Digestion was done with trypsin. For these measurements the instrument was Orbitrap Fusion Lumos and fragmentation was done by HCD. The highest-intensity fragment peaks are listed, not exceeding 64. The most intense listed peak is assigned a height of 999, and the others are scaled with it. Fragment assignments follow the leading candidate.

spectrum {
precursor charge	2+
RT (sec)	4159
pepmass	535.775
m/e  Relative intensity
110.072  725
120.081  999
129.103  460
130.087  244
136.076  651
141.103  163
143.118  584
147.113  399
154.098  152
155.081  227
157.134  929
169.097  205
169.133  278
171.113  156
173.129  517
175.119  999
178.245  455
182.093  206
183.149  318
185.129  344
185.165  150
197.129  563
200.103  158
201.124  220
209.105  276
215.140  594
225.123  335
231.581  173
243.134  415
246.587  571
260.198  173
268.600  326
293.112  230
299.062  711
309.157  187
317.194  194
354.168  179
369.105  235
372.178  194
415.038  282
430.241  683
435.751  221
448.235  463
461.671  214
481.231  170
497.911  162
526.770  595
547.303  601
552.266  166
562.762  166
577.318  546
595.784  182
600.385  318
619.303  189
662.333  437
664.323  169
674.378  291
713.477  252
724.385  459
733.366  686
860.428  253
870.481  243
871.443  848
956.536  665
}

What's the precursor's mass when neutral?
The value is 1069.535 Da, the product of (m/z − 1.00728) and 2.

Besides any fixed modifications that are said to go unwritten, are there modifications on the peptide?
The answer is no.

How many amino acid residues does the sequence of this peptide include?
Length: 9 residues.

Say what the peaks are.
175.119 [y1] | 430.241 [y4] | 577.318 [y5] | 724.385 [y6] | 871.443 [y7] | 200.103 [b2] | 182.093 [b2-H2O] | 526.770 [p-H2O(2+)] | 120.081 [immonium F]

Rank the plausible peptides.
QAFFFPASR (confident)

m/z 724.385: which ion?
The signal at m/z 724.385 is annotated y6: the last 6 residues (FFPASR), charge 1+.

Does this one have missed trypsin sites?
No.

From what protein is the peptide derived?
DUF2229 domain-containing protein (Moth_1742, Q2RHP6), residues 337 to 345; it is shared, with other genes numbering 2.